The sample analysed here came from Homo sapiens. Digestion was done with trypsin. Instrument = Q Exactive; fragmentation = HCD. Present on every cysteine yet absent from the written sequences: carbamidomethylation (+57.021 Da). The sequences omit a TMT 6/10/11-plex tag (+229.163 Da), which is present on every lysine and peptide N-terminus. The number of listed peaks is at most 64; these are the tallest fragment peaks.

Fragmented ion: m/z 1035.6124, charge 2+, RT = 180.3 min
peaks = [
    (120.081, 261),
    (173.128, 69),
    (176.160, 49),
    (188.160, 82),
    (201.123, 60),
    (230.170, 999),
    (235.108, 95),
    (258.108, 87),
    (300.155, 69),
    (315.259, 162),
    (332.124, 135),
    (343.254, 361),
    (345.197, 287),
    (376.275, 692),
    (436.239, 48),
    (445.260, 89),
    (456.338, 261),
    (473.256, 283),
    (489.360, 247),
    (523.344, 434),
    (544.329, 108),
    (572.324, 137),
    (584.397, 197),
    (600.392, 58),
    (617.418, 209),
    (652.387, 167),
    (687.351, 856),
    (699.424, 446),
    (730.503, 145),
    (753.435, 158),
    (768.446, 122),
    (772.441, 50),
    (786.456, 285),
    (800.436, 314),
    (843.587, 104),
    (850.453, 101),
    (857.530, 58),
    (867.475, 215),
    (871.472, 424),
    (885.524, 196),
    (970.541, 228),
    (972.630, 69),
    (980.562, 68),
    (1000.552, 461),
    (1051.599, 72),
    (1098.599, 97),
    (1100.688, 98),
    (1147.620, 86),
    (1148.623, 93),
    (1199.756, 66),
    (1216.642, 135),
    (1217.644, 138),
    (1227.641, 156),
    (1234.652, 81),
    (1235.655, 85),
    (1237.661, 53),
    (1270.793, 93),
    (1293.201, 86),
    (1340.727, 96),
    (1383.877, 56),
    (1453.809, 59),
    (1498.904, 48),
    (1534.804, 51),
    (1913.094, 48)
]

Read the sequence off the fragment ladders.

Neutral mass 2069.210 Da (precursor m/z 1035.6124, 2+).

The y ladder begins at 19.018 (water plus a proton) and is read from the C-terminus:
y1 376.275: +357.257 = K(+229.16)
y2 489.360: +113.085 = L/I
y3 617.418: +128.058 = Q
y4 730.503: +113.085 = L/I
y5 843.587: +113.084 = L/I
y6 972.630: +129.043 = E
y7 1100.688: +128.058 = Q
y8 1199.756: +99.068 = V
y9 1270.793: +71.037 = A
y10 1383.877: +113.084 = L/I
y11 1498.904: +115.027 = D
From the final y ion to the whole peptide (MH+): 571.31 = an unread stretch

From a start of one proton (1.007), the b ions read from the N-terminal end:
b1 345.197: +344.190 = D with the terminal +229.16
b2 473.256: +128.059 = Q
b3 572.324: +99.068 = V
b4 687.351: +115.027 = D
b5 800.436: +113.085 = L/I
b6 871.472: +71.036 = A
b7 970.541: +99.069 = V
b8 1098.599: +128.058 = Q
b9 1227.641: +129.042 = E
b10 1340.727: +113.086 = L/I
b11 1453.809: +113.082 = L/I
Delta mass, final b ion to full peptide (MH+ minus water): 598.40 = an unread stretch

For the matched peptide, DQVDIAVQELLQLK, the calculated mass is 2069.214 Da. These steps cannot tell L from I.

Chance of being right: 99%
Peak assignments:
y(1)+: 376.275
y(2)+: 489.360
y(3)+: 617.418
y(4)+: 730.503
y(5)+: 843.587
y(6)+: 972.630
y(7)+: 1100.688
y(8)+: 1199.756
y(9)+: 1270.793
y(10)+: 1383.877
y(11)+: 1498.904
b(1)+: 345.197
b(2)+: 473.256
b(3)+: 572.324
b(4)+: 687.351
b(5)+: 800.436
b(6)+: 871.472
b(7)+: 970.541
b(8)+: 1098.599
b(9)+: 1227.641
b(10)+: 1340.727
b(11)+: 1453.809
a(2)+: 445.260
a(3)+: 544.329
a(5)+: 772.441
int QE: 258.108
int DIA: 300.155
whole tag: 230.170